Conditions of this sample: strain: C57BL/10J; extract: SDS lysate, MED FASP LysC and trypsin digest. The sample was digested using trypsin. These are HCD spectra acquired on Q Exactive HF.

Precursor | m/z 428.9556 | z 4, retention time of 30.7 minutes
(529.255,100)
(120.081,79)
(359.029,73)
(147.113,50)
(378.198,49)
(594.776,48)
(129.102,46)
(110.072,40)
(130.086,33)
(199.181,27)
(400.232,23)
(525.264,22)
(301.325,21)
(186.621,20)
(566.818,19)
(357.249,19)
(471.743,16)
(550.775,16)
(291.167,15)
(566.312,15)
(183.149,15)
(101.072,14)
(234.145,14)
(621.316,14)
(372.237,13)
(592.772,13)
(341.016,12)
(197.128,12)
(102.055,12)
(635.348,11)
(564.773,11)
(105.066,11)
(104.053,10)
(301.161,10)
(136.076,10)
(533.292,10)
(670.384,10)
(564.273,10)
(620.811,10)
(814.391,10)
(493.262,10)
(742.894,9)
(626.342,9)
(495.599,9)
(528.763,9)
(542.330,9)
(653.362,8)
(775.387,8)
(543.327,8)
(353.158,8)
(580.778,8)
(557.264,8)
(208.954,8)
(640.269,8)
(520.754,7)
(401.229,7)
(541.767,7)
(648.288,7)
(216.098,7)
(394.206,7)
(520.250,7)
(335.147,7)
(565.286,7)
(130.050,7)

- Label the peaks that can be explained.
  102.055 immonium E, 104.053 immonium M, 120.081 immonium F, 129.102 y1-H2O, 130.086 y1-NH3, 147.113 y1, 234.145 y2, 291.167 y3, 301.161 b3, 372.237 a4, 378.198 y4, 400.232 b4, 471.743 b9^2+, 520.250 b10-H2O^2+, 520.754 b10-H2O^2+ 13C, 525.264 y5, 529.255 b10^2+, 592.772 y11^2+, 594.776 b11^2+, 648.288 y12-H2O^2+

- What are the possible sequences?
  SRGVEAARDN(deam)MFSGSK
Estimated confidence: 98%

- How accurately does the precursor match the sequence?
  The m/z should be 428.9560 in theory, so the error is -0.9 ppm.

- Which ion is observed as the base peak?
  The ion observed at m/z 529.255 is b10^2+. It represents the first 10 residues (SRGVEAARDN), charge 2+.